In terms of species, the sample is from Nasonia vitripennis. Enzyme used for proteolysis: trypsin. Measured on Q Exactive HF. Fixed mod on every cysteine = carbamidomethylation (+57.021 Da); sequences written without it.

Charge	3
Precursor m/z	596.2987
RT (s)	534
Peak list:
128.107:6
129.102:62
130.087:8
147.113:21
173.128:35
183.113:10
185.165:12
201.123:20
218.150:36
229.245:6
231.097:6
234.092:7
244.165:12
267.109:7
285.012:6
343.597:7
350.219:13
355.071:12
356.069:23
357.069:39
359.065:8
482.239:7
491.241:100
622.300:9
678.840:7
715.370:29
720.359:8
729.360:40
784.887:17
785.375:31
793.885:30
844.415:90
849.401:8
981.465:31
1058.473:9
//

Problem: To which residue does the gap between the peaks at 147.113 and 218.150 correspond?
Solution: The interval measures 71.037 and matches alanine (A), residue mass 71.037.

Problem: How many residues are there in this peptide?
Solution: Number of residues: 16.

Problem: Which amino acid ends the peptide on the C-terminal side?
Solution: It is lysine (K).

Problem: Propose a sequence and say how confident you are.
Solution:
- VTETLGKSDKEHEDAK (prob. 99%)

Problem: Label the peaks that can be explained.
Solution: 147.113 [y1], 218.150 [y2], 1058.473 [y9], 622.300 [y11(2+)], 678.840 [y12(2+)], 729.360 [y13(2+)], 793.885 [y14(2+)], 844.415 [y15(2+)], 201.123 [b2], 785.375 [b14(2+)], 129.102 [y1-H2O], 130.087 [y1-NH3], 720.359 [y13-H2O(2+)], 784.887 [y14-H2O(2+)], 183.113 [b2-H2O], 173.128 [a2], 231.097 [internal-TE], 267.109 [internal-EH]